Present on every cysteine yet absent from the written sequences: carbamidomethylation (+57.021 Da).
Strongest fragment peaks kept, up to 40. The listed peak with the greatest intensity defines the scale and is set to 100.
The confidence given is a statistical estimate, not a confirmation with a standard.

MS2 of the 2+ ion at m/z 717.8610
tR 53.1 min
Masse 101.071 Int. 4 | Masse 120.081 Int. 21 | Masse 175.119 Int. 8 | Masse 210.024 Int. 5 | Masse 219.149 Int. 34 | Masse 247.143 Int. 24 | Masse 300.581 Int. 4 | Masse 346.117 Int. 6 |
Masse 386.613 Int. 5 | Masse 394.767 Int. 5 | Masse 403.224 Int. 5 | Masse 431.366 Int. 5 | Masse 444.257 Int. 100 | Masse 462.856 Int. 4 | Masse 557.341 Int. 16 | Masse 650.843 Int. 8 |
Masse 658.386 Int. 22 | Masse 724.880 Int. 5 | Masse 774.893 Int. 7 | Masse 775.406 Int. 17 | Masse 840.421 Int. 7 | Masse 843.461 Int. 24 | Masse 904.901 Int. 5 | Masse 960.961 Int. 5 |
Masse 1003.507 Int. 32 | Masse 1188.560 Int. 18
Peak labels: 175.119 = y1 +R, 444.257 = y4 +PAT, 557.341 = y5 +I, 658.386 = y6 +T, 843.461 = y8 +GQ, 1003.507 = y9 +C, 1188.560 = y11 +GQ, 247.143 = b2 +FV, 219.149 = a2, 346.117 = int. GQC, 101.071 = immonium Q, 120.081 = immonium F
Peptide: FVGQCGQTIPATR
How sure: almost certain
PTMs: only the fixed ones
Monoisotopic mass: 1433.7085 Da
Mass error: -0.8 ppm
Explained intensity: 78%
Backbone bonds with an ion: 7 of 12
Residues whose order the peaks leave open: F1-V2, G3-Q4, G6-Q7, P10-T12

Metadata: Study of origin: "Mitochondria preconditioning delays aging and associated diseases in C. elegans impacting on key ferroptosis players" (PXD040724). The sample comes from Caenorhabditis elegans. Experimental condition: material: whole worms; extract: tryptic digest of worm lysate. Protease: trypsin. Instrument | Q Exactive.